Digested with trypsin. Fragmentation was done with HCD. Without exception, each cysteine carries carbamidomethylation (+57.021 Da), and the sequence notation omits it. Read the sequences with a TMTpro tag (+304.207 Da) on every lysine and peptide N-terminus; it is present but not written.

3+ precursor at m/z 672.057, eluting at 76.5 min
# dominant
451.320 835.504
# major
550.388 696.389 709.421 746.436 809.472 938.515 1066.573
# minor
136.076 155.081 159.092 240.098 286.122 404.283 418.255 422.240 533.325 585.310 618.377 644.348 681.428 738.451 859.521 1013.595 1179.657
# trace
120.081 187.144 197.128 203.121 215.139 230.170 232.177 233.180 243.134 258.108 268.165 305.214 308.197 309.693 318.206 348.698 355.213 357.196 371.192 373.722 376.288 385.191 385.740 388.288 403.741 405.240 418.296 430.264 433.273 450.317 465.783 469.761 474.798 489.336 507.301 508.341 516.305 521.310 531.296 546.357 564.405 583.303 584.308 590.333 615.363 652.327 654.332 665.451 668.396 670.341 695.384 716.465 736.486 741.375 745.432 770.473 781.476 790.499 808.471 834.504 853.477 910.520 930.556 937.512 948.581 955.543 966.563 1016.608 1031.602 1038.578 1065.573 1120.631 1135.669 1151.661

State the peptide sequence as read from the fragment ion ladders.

With m/z 672.057 and charge 3+, the precursor has a neutral mass of 2013.149 Da.

y fragments, read from the C-terminus, starting with one water and one proton (19.018):
y1 451.320: +432.302 = K(+304.21)
y2 550.388: +99.068 = V
y3 681.428: +131.040 = M
y4 738.451: +57.023 = G
y5 835.504: +97.053 = P
y6 948.581: +113.077 = L/I
Beyond the last y ion, up to the whole peptide (MH+): 1065.58 = an unassigned stretch

b ions read from the N-terminal end; the starting point is a proton (1.007):
b1 404.283: +403.276 = V with the terminal +304.21
b2 533.325: +129.042 = E
b3 696.389: +163.064 = Y
b4 809.472: +113.083 = L/I
b5 938.515: +129.043 = E
b6 1066.573: +128.058 = Q
b7 1179.657: +113.084 = L/I

The matching peptide is VEYLEQLPGMVK; 2013.147 Da is its calculated mass. Note that the steps do not separate L from I.

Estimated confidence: very strong
Peak labels: [(136.076, "Imm-Y"), (155.081, "int. PG"), (215.139, "int. LE-CO"), (240.098, "int. EQ-H2O"), (243.134, "int. LE"), (258.108, "int. EQ"), (268.165, "int. LPG"), (286.122, "int. PGM"), (305.214, "cleaved tag"), (371.192, "int. LEQ"), (376.288, "a1"), (385.191, "int. PGMV"), (404.283, "b1"), (418.255, "y5++"), (451.320, "y1"), (474.798, "y6++"), (533.325, "b2"), (550.388, "y2"), (668.396, "a3"), (681.428, "y3"), (696.389, "b3"), (738.451, "y4"), (781.476, "a4"), (809.472, "b4"), (835.504, "y5"), (910.520, "a5"), (938.515, "b5"), (948.581, "y6"), (1038.578, "a6"), (1066.573, "b6"), (1151.661, "a7"), (1179.657, "b7")]